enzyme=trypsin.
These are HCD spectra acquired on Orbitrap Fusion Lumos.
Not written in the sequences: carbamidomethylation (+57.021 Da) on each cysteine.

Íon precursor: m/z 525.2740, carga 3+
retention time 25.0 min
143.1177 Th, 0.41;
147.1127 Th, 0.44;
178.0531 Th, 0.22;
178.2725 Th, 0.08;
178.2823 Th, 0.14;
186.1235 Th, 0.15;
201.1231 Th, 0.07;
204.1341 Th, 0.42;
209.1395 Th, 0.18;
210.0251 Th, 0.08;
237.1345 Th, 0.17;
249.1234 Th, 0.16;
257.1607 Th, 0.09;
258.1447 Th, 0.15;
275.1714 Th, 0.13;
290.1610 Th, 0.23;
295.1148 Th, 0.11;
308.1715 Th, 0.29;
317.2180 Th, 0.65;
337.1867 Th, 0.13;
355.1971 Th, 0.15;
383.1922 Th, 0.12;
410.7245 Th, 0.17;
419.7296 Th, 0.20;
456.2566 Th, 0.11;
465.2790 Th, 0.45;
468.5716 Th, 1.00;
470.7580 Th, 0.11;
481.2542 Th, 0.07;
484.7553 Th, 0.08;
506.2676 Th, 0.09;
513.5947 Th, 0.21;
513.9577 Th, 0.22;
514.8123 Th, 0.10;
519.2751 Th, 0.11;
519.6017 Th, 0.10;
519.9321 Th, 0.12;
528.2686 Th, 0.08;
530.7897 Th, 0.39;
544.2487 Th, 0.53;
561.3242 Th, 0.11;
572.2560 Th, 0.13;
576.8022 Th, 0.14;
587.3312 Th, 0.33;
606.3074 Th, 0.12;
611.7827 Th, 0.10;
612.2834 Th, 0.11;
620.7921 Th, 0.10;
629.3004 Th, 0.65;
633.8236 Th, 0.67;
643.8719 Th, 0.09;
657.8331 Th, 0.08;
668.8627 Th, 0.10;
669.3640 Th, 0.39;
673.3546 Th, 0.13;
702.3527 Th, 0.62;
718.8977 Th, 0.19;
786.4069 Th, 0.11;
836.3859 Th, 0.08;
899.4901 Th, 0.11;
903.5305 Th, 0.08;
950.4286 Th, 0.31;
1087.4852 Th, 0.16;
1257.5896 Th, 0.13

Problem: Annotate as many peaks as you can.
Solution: 147.1127 -> y(1) +K, 204.1341 -> y(2) +G, 317.2180 -> y(3) +L, 519.2751 -> y(5) +SD, 606.3074 -> y(6) +S, 576.8022 -> y(10) 2+, 633.8236 -> y(11) 2+ +N, 702.3527 -> y(12) 2+ +H, 468.5716 -> y(12) 3+, 506.2676 -> y(13) 3+ +L, 308.1715 -> b(3) +GLH, 484.7553 -> b(8) 2+, 528.2686 -> b(9) 2+ +S, 1257.5896 -> b(11) +SD, 629.3004 -> b(11) 2+, 186.1235 -> y(2)-H2O, 290.1610 -> b(3)-H2O, 620.7921 -> b(11)-NH3 2+, 143.1177 -> a(2), 519.6017 -> prec-NH3 3+, 519.9321 -> prec-NH3 3+ isotope

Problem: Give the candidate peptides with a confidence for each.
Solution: GLHNLRNYSSDLGK, high